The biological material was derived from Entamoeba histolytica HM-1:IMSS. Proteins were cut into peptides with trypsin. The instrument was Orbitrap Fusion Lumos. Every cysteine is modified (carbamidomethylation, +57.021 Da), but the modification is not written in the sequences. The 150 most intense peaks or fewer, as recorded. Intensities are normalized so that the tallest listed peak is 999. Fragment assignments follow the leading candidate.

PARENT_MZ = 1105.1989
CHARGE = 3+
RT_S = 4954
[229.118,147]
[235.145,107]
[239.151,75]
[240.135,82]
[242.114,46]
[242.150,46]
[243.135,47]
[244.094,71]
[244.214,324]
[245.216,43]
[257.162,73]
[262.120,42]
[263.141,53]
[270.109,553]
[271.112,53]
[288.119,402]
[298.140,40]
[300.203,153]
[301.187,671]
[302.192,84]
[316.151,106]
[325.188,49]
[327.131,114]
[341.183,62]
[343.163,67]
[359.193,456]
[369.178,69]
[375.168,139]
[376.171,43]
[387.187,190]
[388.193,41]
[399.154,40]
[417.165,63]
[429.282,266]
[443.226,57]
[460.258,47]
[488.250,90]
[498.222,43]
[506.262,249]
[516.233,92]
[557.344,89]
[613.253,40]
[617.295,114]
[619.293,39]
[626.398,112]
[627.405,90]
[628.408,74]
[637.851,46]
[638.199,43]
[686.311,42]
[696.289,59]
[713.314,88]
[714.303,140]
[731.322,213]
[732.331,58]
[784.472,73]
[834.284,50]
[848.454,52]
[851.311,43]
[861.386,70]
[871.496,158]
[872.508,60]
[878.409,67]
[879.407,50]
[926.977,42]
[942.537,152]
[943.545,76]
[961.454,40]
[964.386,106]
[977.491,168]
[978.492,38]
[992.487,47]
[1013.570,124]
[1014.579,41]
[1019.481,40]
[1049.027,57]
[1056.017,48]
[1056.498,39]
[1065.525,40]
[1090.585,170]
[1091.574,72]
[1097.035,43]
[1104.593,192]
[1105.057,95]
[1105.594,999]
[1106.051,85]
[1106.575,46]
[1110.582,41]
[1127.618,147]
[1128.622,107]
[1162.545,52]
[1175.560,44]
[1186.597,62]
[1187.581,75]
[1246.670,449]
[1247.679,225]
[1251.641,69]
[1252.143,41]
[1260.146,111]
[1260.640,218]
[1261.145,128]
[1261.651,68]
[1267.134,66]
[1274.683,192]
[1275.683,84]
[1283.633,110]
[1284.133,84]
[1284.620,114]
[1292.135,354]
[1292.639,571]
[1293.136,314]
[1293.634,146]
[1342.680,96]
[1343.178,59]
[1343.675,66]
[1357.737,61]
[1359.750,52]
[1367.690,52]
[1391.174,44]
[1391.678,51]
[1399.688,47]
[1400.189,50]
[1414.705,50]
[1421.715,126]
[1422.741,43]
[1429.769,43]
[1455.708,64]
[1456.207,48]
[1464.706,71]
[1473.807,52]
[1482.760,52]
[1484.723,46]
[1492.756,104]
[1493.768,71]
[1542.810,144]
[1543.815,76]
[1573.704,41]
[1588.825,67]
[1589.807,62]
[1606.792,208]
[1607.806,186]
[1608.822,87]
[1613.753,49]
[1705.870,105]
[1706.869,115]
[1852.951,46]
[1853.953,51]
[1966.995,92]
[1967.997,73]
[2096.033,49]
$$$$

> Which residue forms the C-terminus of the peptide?
It is lysine (K).

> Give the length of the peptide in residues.
Number of residues: 30.

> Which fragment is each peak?
y3 +PGK 301.187, y4 +K 429.282, y5 +Q 557.344, y7 +NL 784.472, y8 +S 871.496, y9 +A 942.537, y10 +A 1013.570, y11 +N 1127.618, y12 +F 1274.683, y12 2+ 637.851, y13 +M(+15.99) 1421.715, y14 +A 1492.756, y15 +N 1606.792, y16 +V 1705.870, y17 +F 1852.951, y17 2+ 926.977, y18 +N 1966.995, y19 +E 2096.033, y21 2+ +YL 1186.597, y23 2+ +PN 1292.135, y24 2+ +T 1342.680, y25 2+ +N 1399.688, b3 +ASE 288.119, b4 +V 387.187, b5 +E 516.233, b7 +NT 731.322, y11-NH3 1110.582, y15-CH4SO 1542.810, y15-NH3 1589.807, y23-CH4SO 2+ 1260.146, y23-NH3 2+ 1283.633, y25-CH4SO 2+ 1367.690, y25-NH3 2+ 1391.174, y26-NH3 2+ 1455.708, b3-H2O 270.109, b4-H2O 369.178, b5-H2O 498.222, b6-NH3 613.253, b7-H2O 713.314, b7-NH3 714.303, a4 359.193, internal EV 229.118, internal LQ 242.150, internal LE 243.135, internal EN 244.094, internal QK 257.162, internal NF 262.120, internal SEV-H2O 298.140, internal SEV 316.151, internal VEN 343.163, internal PNY 375.168, internal SNLQ 443.226, internal PNYL 488.250, internal PNYLE 617.295, b3-H2O 13C 271.112, y3 13C 302.192, internal PNY 13C 376.171, b4 13C 388.193, b7 13C 732.331, y8 13C 872.508, y9 13C 943.545, y10 13C 1014.579, y11 13C 1128.622, y23-CH4SO 2+ 13C 1260.640, y23-CH4SO 2+ 13C2 1261.145, y23-CH4SO 2+ 13C3 1261.651, y12 13C 1275.683, y23-NH3 2+ 13C 1284.133, y23 2+ 13C 1292.639, y23 2+ 13C2 1293.136, y23 2+ 13C3 1293.634, y24 2+ 13C 1343.178, y24 2+ 13C2 1343.675, y25-NH3 2+ 13C 1391.678, y25 2+ 13C 1400.189, y26-NH3 2+ 13C 1456.207, y14 13C 1493.768, y15-CH4SO 13C 1543.815, y15 13C 1607.806, y15 13C2 1608.822, y16 13C 1706.869, y17 13C 1853.953, y18 13C 1967.997

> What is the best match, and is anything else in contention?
{"ASEVENTPNYLENFVNAM(+15.99)FNAASNLQKPGK": "99%"}

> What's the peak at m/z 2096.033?
That peak, m/z 2096.033, is y19: the last 19 residues (ENFVNAMFNAASNLQKPGK), charge 1+.

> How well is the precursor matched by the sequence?
Using the theoretical m/z of 1105.1980, one obtains an error of +0.8 ppm.

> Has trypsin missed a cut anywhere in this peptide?
It has none.